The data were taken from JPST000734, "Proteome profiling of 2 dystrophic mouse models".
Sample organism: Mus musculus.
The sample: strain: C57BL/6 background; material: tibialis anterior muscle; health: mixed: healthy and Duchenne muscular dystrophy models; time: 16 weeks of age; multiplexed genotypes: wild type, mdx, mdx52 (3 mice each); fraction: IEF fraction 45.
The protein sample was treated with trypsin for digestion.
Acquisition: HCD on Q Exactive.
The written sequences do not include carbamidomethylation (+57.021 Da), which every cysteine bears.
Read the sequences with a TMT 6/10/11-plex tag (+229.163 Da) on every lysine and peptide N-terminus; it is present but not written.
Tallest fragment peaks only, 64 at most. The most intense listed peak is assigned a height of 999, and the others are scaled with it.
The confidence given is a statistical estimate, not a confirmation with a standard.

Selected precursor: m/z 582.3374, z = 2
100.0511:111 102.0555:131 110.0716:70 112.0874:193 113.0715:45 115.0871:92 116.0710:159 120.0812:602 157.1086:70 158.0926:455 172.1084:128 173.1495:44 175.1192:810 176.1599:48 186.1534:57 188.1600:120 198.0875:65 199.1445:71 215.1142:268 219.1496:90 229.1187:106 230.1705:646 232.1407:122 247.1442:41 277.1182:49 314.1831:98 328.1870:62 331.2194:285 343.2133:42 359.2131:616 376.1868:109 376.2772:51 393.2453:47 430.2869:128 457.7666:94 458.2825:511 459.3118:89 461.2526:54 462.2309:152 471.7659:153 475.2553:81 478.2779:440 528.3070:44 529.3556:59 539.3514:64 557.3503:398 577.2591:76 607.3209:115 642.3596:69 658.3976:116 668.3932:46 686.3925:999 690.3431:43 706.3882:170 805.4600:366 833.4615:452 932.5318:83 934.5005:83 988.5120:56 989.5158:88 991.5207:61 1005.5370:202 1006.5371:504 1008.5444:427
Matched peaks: y1 +R (175.1192) | y2 +G (232.1407) | y4 +FV (478.2779) | y5 +E (607.3209) | y6 +V (706.3882) | y7 +V (805.4600) | b1 +E (359.2131) | b2 +V (458.2825) | b3 +V (557.3503) | b4 +E (686.3925) | b5 +F (833.4615) | b6 +V (932.5318) | y1-H2O (157.1086) | y1-NH3 (158.0926) | y2-NH3 (215.1142) | y3-NH3 (314.1831) | y4-NH3 (461.2526) | a1 (331.2194) | a2 (430.2869) | a3 (529.3556) | a4 (658.3976) | internal VV (199.1445) | internal FV-CO (219.1496) | internal VE (229.1187) | internal FV (247.1442) | internal EF (277.1182) | internal VVE (328.1870) | internal VEF (376.1868) | internal VVEF (475.2553) | immonium E (102.0555) | immonium R-NH3 (112.0874) | immonium F (120.0812) | tag ion (230.1705)
Possible peptides:
- EVVEFVGR (99%)
Elemental formula: C50[13C]4H87N12[15N]O15; Theoretical neutral mass: 1162.6549 Da; Precursor error: +4.6 ppm; Matched intensity: 73%; Backbone bonds with an ion: 7 of 7; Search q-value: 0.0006; Species: Mus musculus; Order not shown by the fragments: none